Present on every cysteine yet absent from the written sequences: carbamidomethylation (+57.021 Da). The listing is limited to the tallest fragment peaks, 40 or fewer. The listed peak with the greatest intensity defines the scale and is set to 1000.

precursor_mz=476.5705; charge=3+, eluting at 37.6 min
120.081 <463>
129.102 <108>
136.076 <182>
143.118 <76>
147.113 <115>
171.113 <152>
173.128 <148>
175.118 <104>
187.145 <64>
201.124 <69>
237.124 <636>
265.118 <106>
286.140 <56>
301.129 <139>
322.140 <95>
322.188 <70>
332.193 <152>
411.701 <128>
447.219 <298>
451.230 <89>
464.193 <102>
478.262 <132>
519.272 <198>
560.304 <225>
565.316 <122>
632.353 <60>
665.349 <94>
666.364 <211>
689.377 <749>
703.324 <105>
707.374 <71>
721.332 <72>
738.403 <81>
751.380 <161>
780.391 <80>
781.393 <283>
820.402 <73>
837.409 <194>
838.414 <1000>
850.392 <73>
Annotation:
- 120.081: imm(F)
- 129.102: y(1)-H2O
- 136.076: imm(Y)
- 147.113: y(1)
- 301.129: b(2)
- 332.193: y(3)
- 447.219: y(4)
- 464.193: b(3)
- 560.304: y(5)
- 703.324: b(6)-H2O
- 707.374: y(6)
- 721.332: b(6)
- 850.392: b(7)-H2O
Peptide call: YHYVGTFLDGQK
Assignment confidence: confident
Calculated mass: 1426.6881 Da
Error: +1.1 ppm
Explained intensity: 29%
Backbone bonds with an ion: 7 of 11
Organism: Mus musculus
Observed mass: 1426.690 Da
Residues whose order the peaks leave open: Y1-H2, V4-T6, G10-Q11
Further peaks fit a co-eluting peptide: IGDTIEFR, charge 2, m/z 475.75; its peaks: b(2) 171.113, y(1) 175.118, b(3) 286.140, y(2) 322.188, y(3) 451.230, y(6) 780.391, y(7) 837.409

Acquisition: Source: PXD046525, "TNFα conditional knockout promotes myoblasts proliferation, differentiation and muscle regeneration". The specimen is from Mus musculus. The sample: material: primary myoblasts; genotype: floxed control (Tnf flox); time: 2 days differentiation; extract: cytoplasmic protein fraction. Protein digestion was performed with trypsin. Acquisition details: instrument Orbitrap Exploris 480, fragmentation HCD.